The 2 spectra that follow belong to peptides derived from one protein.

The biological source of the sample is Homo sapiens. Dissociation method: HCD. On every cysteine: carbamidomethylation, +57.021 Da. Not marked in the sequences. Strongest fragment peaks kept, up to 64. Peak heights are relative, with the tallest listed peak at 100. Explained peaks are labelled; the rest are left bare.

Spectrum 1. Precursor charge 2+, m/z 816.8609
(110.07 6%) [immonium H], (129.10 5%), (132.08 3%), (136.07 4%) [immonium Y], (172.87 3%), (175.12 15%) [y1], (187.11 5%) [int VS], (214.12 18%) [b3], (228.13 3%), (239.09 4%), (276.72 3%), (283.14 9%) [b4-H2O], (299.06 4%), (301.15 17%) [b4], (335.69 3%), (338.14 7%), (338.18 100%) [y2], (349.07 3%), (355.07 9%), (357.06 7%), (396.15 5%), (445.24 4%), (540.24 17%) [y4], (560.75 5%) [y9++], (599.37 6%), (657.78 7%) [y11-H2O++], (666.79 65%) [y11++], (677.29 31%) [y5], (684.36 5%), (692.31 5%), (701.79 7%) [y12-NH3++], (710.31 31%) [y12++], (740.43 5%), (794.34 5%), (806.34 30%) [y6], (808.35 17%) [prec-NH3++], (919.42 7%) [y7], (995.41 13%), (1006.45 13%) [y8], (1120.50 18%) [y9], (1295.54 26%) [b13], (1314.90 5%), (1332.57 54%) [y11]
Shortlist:
1. GGVSPDNSIEHSDYR (0.99)

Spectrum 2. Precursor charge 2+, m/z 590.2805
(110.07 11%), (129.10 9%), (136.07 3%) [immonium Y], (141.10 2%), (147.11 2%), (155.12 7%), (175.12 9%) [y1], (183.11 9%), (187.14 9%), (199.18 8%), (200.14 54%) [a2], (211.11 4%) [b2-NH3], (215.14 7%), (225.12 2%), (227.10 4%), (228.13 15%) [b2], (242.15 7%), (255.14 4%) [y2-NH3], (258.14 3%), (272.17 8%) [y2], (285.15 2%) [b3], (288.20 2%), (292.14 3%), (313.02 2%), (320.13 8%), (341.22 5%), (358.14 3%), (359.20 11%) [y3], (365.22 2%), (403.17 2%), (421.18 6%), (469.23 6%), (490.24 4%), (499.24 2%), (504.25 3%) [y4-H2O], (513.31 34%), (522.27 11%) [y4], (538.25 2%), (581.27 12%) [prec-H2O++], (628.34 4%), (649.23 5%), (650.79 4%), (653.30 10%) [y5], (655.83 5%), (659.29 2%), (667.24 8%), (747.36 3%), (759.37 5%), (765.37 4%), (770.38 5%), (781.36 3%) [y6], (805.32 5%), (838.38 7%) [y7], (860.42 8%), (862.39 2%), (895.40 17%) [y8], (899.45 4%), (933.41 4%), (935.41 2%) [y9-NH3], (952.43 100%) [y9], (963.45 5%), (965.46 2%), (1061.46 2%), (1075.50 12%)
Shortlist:
1. NLGGGQMYSPR (0.99)

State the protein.
Pre-B-cell leukemia transcription factor 2 (PBX2, P40425).

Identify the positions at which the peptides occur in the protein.
GGVSPDNSIEHSDYR (148-162), NLGGGQMYSPR (387-397).

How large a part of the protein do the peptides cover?
6% of the sequence (26 out of 430 residues).